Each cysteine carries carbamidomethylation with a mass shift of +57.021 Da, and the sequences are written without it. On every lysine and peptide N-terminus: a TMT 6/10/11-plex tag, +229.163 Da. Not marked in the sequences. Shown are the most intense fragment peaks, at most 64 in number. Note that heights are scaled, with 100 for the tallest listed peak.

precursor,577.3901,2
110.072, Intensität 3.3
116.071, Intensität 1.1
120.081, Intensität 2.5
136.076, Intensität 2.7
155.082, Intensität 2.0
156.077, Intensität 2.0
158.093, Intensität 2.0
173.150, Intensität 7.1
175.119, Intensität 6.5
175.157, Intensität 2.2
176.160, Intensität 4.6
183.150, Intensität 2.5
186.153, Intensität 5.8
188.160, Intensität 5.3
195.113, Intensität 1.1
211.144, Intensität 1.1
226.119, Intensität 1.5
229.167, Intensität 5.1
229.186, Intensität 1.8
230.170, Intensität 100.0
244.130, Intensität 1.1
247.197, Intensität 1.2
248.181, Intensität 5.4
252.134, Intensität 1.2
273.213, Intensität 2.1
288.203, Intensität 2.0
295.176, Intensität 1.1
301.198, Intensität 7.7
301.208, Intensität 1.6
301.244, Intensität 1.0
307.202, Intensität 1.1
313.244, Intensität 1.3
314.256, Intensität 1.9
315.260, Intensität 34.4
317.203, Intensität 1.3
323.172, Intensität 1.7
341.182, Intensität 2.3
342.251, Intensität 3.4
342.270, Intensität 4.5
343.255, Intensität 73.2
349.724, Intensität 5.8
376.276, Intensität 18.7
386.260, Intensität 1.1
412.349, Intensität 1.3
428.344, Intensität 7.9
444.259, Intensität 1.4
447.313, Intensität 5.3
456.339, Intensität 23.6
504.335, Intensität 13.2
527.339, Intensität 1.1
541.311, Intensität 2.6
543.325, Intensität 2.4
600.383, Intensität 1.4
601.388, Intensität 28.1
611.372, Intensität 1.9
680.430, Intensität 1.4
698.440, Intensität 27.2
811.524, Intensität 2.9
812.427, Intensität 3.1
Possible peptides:
- LLPPGAK, 0.99
Chemical formula: C49[13C]8H98N10[15N]2O12
Precursor mass error: +1.8 ppm
Bonds covered: 6 of 6
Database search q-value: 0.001
Observed mass: 1152.766 Da
Residues whose order the peaks leave open: none
Peak labels: 155.082 (int PG), 183.150 (int LP-28), 195.113 (int PP), 211.144 (int LP), 226.119 (int PGA), 230.170 (cleaved tag), 252.134 (int PPG), 301.198 (y4^2), 315.260 (a1), 323.172 (int PPGA), 343.255 (b1), 349.724 (y5^2), 376.276 (y1), 428.344 (a2), 447.313 (y2), 456.339 (b2), 504.335 (y3), 601.388 (y4), 698.440 (y5), 811.524 (y6)

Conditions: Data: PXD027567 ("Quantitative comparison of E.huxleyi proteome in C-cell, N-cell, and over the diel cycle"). The sample was sourced from Emiliania huxleyi. The sample was digested using trypsin. Run on Q Exactive HF, fragmented with HCD.